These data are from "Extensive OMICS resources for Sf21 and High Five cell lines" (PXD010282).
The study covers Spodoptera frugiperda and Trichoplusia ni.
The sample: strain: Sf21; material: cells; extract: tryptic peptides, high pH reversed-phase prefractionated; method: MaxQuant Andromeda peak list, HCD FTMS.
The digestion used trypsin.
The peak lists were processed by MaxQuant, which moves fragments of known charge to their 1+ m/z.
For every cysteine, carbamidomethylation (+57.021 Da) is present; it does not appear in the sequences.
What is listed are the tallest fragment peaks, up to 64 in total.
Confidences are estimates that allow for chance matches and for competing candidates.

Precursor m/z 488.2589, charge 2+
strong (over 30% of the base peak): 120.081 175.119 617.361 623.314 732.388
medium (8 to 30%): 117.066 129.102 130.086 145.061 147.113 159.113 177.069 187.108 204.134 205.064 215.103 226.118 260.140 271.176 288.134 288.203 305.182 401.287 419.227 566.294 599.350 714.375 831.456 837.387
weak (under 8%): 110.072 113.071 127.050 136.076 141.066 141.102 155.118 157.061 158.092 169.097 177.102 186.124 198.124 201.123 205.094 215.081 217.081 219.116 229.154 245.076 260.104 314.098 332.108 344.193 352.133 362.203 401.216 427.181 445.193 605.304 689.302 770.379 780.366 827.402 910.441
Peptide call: GSVDESLIR
Match confidence: 99%
Not ruled out: none in contention
Monoisotopic mass: 974.5033 Da | Precursor error: -0.0 ppm | Share of listed intensity explained: 41% | Backbone bonds with an ion: 6 of 8 | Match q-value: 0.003
Fragment ions: 175.119 y1, 288.203 y2, 401.287 y3, 617.361 y5, 732.388 y6, 831.456 y7, 145.061 b2, 158.092 y1-NH3, 271.176 y2-NH3, 599.350 y5-H2O, 714.375 y6-H2O, 127.050 b2-H2O, 226.118 b3-H2O, 117.066 a2, 314.098 internal-DES-H2O, 332.108 internal-DES, 445.193 internal-DESL